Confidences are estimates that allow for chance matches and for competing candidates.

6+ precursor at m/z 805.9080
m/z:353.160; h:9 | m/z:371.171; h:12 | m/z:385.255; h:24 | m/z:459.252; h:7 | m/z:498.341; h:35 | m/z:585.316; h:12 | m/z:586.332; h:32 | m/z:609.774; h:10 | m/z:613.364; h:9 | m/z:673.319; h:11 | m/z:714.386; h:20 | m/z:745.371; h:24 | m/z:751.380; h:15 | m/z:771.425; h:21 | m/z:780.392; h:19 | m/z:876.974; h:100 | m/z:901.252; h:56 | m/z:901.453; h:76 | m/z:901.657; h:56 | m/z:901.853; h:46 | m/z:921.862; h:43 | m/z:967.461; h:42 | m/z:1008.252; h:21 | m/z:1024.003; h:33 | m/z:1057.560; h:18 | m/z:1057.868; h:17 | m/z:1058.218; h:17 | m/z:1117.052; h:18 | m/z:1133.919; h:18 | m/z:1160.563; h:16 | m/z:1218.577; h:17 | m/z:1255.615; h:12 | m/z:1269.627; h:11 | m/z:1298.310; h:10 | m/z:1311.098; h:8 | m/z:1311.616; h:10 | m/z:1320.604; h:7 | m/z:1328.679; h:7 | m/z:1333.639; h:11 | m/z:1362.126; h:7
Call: DITPQTFHSYLEDIINYRWELEEGKPNPLREASFQDLPLR
ID confidence: 0.60
Observed mass: 4829.404 Da
Peak assignments: 385.255: y3; 498.341: y4; 613.364: y5; 771.425: y13(2+); 876.974: y15(2+); 1057.560: y26(3+); 714.386: y12-NH3(2+); 585.316: int RWEL

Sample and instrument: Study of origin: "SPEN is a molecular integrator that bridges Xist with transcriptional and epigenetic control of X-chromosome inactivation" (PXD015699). The sample was obtained from Mus musculus. Conditions of this sample: material: nuclear extract; extract: GFP-trap immunoprecipitate. Protease for the digest: trypsin. Precursors were fragmented using HCD; instrument: Q Exactive HF-X.